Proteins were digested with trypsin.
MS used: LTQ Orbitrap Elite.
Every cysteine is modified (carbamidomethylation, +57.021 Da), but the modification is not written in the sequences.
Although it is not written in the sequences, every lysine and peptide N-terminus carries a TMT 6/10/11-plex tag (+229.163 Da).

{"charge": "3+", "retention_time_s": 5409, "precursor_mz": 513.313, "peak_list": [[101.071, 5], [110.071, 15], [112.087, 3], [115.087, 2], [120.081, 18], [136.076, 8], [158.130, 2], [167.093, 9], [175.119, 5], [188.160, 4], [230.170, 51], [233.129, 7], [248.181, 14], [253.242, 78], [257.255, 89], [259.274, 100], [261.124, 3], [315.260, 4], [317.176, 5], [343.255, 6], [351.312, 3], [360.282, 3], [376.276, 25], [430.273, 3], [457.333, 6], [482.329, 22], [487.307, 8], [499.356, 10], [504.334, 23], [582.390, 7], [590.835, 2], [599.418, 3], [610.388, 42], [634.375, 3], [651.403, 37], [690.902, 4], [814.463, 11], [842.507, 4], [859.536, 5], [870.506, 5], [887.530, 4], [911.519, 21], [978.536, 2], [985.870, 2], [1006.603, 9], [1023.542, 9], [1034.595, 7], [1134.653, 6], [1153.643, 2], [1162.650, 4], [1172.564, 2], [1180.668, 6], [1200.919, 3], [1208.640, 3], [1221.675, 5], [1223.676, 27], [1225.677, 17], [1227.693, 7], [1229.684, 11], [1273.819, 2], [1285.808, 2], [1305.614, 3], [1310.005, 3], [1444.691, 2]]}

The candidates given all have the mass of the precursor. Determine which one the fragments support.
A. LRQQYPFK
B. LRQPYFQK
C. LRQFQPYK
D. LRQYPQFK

B
Counting the matched b and y ions gives 5 for A, 10 for B, 5 for C and 7 for D.

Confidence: near certain
Interpreted peaks: Q immonium (101.071), R-NH3 immonium (112.087), F immonium (120.081), Y immonium (136.076), intact tag (230.170), a1 (315.260), b1 (343.255), y1 (376.276), b2-NH3 (482.329), y2-NH3 (487.307), b2 (499.356), y2 (504.334), a3 (599.418), b3-NH3 (610.388), y3-NH3 (634.375), y3 (651.403), y4 (814.463), a5 (859.536), b5-NH3 (870.506), b5 (887.530), y5 (911.519), a6 (1006.603), b6 (1034.595), b7 (1162.650)